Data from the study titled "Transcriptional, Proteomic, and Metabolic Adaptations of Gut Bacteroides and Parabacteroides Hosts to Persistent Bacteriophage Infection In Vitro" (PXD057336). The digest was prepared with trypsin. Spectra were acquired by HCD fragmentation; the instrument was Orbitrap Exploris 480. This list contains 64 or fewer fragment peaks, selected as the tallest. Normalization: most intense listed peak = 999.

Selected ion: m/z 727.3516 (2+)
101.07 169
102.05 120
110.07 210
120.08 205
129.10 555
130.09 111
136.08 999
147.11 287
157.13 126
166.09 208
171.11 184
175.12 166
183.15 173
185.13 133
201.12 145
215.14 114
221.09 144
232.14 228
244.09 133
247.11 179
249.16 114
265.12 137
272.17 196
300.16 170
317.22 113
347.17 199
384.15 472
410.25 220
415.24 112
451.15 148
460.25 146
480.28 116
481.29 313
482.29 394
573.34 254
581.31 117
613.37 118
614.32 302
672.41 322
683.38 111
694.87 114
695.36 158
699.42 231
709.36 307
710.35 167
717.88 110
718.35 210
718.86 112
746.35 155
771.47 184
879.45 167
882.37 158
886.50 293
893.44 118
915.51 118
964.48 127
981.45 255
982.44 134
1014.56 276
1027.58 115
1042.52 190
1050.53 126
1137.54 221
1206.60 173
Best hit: YEM[Oxidation]QDVVIIDGR
Probability: 50%
Other contenders: YEM[Oxidation]QDVVLIDGR, probability 50%
The sequence fits with Ile and with Leu.
Measured neutral mass: 1452.689 Da
Annotated peaks, assuming the first:
101.07 imm(Q)
102.05 imm(E)
136.08 imm(Y)
175.12 y1
232.14 y2
265.12 a2
347.17 y3
460.25 y4
573.34 y5
581.31 y10^2+
672.41 y6
718.35 precursor-H2O^2+
771.47 y7
886.50 y8
1014.56 y9